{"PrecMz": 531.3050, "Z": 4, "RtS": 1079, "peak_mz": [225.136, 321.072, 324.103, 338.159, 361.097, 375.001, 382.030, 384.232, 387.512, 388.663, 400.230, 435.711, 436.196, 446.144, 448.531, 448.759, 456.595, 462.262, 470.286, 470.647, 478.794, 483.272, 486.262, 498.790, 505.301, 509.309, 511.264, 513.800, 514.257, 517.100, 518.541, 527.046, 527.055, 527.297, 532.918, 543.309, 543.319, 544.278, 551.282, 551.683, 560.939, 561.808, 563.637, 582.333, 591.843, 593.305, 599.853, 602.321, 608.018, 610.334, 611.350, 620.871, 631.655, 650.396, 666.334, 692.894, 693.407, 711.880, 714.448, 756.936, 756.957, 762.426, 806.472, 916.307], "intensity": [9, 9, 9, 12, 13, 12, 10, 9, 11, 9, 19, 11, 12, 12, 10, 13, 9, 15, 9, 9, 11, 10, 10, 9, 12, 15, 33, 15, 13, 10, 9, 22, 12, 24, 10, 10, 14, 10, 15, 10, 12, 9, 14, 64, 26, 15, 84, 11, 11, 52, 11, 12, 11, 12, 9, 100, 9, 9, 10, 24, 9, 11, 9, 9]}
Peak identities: 478.794 y8++, 543.309 y9++, 599.853 y10++, 692.894 y11++, 462.262 y11+++, 756.936 y12++, 806.472 y13++, 511.264 b4, 610.334 b5, 711.880 b11++, 470.286 y8-NH3++, 593.305 b5-NH3, 582.333 a5, 527.046 parent-NH3++++, 527.297 parent-NH3++++ isotope
Sequence: REPQVKWLEQQVAKRRA (confidence 0.90)
Modified residues: none; Mass error: -0.5 ppm; Matched intensity: 46%; Bond coverage: 7 of 16; Protein match: Furin (Furin, P23188); Residues: 89-105

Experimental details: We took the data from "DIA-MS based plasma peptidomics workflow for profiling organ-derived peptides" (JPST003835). In terms of species, the sample is from Mus musculus. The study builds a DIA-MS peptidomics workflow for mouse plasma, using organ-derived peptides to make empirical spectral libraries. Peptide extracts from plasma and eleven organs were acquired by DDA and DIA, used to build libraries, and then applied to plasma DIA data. Sample details: material: plasma; extract: endogenous peptide extract. Undigested sample; no protease applied. Tandem mass spectra were obtained on timsTOF HT.